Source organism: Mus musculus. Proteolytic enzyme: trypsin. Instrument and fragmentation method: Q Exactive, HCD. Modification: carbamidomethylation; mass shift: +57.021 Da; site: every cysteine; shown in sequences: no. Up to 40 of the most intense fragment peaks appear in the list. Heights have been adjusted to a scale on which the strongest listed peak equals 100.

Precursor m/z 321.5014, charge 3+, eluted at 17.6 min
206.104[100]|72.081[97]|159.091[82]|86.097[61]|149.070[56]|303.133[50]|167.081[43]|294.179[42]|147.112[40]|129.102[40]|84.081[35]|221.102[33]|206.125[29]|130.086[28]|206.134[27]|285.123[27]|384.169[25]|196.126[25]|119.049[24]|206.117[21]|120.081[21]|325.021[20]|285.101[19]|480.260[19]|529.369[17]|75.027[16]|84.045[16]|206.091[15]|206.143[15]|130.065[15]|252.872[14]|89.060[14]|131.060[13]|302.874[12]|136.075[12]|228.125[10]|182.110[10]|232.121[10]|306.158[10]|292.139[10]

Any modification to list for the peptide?
Yes. What should be reported: oxidation on M1.

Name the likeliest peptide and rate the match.
M[+15.9949]HVVWFK
Posterior probability: 98%

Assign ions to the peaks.
147.112: y1, 294.179: y2, 480.260: y3, 285.101: b2, 384.169: b3, 129.102: y1-H2O, 130.086: y1-NH3, 232.121: y3-NH3 2+, 221.102: b2-CH4SO, 72.081: immonium V, 84.081: immonium K-NH3, 120.081: immonium F, 159.091: immonium W

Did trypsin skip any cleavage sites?
Zero.